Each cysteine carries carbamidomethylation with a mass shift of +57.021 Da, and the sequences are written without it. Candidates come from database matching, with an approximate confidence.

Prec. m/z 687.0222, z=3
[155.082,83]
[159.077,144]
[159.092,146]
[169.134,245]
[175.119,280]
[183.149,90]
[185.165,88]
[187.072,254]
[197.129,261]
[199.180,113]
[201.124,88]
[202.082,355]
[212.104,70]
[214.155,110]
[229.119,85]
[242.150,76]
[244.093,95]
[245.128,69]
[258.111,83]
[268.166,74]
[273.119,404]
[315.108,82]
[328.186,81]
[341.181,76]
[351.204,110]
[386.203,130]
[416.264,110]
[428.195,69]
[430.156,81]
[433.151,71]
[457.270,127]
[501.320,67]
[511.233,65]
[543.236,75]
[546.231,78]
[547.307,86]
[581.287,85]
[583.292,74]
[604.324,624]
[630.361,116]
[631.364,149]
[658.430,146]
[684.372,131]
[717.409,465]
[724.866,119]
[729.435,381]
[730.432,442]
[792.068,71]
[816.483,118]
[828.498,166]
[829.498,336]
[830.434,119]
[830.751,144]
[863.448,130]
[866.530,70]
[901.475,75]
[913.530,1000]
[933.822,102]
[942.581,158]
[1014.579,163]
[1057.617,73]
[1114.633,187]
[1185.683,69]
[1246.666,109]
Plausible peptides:
* SNAICPGITMTPVLGMGIAR	secure, 99%
PTMs: only the fixed ones
Elemental formula: C87H151N25O26S3
Error: +1.1 ppm
Cleavages seen: 13 of 19
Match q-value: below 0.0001
Protein: Short-chain dehydrogenase, SDR family (FRAAL0322, Q0RTV0)
Protein positions: 180-199
Measured neutral mass: 2058.045 Da
Stretches of unproven order: S1-N2, P6-I8, T9-M10, G17-A19
Ion assignments:
y1 175.12
b2 202.08
int(GIA) 242.15
a3 245.13
int(PGI) 268.17
b3 273.12
b4 386.20
y4 416.26
int(ICPG) 428.20
y9²⁺ 457.27
b5 546.23
y5 547.31
y6 604.32
y7 717.41
y8 816.48
y9 913.53
y10 1014.58
y12 1246.67
Likely co-fragmented peptide: DAAGDLVVEVVAGR, charge 2, m/z 685.87; its peaks: b2 187.07, b3 258.11, b5 430.16, y6 630.36, y8 828.50

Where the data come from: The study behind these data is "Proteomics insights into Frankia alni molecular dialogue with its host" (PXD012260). Source species: Frankia alni ACN14a. Sample details: strain: ACN14a. Enzyme used for proteolysis: trypsin. These spectra were measured on Q Exactive.